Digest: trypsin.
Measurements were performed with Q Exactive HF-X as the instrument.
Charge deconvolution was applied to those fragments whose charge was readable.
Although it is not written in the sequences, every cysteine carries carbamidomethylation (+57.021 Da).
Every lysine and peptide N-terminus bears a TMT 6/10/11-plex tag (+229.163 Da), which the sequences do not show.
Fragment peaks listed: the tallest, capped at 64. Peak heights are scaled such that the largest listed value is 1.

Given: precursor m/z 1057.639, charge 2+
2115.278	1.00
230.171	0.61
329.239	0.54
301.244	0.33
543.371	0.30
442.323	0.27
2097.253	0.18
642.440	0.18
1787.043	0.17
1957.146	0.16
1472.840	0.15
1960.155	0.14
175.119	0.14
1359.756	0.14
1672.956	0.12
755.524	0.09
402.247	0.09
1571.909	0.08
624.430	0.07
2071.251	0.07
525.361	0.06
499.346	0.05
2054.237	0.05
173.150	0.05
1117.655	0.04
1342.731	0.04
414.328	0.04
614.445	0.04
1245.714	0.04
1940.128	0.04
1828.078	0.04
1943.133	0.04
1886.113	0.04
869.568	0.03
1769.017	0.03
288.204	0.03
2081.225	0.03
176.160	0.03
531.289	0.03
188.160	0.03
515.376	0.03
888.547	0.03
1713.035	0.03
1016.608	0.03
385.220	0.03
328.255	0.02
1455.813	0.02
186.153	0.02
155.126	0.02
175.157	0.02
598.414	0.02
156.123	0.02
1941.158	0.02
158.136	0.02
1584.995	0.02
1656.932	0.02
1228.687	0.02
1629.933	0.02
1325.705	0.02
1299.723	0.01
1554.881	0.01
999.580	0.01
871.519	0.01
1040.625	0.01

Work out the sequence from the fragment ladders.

The precursor m/z of 1057.639 at charge 2+ translates to a neutral mass of 2113.263 Da.

Start at 19.018 (water plus a proton) and follow the y series from the C-terminus:
y1 175.119: +156.101 = R
y2 288.204: +113.085 = L/I
y3 402.247: +114.043 = N
y4 531.289: +129.042 = E
y5 888.547: +357.258 = K(+229.16)
y6 1016.608: +128.061 = Q
y7 1117.655: +101.047 = T
y8 1245.714: +128.059 = Q
y9 1359.756: +114.042 = N
y10 1472.840: +113.084 = L/I
y11 1571.909: +99.069 = V
y12 1672.956: +101.047 = T
From the last y ion to the intact peptide (MH+): 441.31 = possibly L/I + V, after taking off the terminal +229.16 (order not shown)

b series, read from the N-terminus, beginning at a proton (1.007):
b1 329.239: +328.232 = V with the terminal +229.16
b2 442.323: +113.084 = L/I
b3 543.371: +101.048 = T
b4 642.440: +99.069 = V
b5 755.524: +113.084 = L/I
b6 869.568: +114.044 = N
b? 1713.035: +843.467 = a gap (residues unknown)
MH+ less water exceeds the last b ion by 383.23, corresponding to a gap (residues unknown)

The peptide in the match is VLTVINQTQKENLR, at 2113.262 Da by calculation. The masses do not tell L from I, so that choice is not read from the ladders.

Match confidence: almost certain
Labelled peaks: 175.119 [y(1)], 230.171 [tag ion], 288.204 [y(2)], 301.244 [a(1)], 329.239 [b(1)], 385.220 [y(3)-NH3], 402.247 [y(3)], 414.328 [a(2)], 442.323 [b(2)], 515.376 [a(3)], 525.361 [b(3)-H2O], 531.289 [y(4)], 543.371 [b(3)], 614.445 [a(4)], 624.430 [b(4)-H2O], 642.440 [b(4)], 755.524 [b(5)], 869.568 [b(6)], 871.519 [y(5)-NH3], 888.547 [y(5)], 999.580 [y(6)-NH3], 1016.608 [y(6)], 1117.655 [y(7)], 1228.687 [y(8)-NH3], 1245.714 [y(8)], 1342.731 [y(9)-NH3], 1359.756 [y(9)], 1455.813 [y(10)-NH3], 1472.840 [y(10)], 1554.881 [y(11)-NH3], 1571.909 [y(11)], 1672.956 [y(12)], 1713.035 [b(11)], 1769.017 [y(13)-NH3]